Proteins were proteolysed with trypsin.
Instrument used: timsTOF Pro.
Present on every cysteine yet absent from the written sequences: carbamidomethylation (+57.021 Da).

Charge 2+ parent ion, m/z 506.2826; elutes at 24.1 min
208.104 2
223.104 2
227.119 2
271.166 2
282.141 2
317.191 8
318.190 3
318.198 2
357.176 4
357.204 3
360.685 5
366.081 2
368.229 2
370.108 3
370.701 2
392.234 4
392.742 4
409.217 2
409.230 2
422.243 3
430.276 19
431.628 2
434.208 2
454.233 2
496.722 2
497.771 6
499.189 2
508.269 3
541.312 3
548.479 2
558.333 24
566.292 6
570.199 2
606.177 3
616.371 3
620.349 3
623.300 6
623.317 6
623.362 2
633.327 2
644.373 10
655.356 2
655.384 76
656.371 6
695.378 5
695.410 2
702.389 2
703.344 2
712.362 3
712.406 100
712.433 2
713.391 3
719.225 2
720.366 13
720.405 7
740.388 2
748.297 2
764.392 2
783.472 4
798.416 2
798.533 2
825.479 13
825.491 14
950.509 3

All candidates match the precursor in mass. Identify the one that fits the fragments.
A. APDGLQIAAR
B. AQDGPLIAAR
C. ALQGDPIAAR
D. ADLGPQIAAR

D fits best. b and y ions with a match: 6 for A, 3 for B, 3 for C and 9 for D.

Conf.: confident
Labelled peaks: 317.191 is y3; 430.276 is y4; 558.333 is y5; 655.384 is y6; 712.406 is y7; 825.491 is y8; 357.176 is b4; 454.233 is b5; 695.378 is b7; 541.312 is y5-NH3; 282.141 is b3-H2O; 497.771 is precursor-NH3(2+)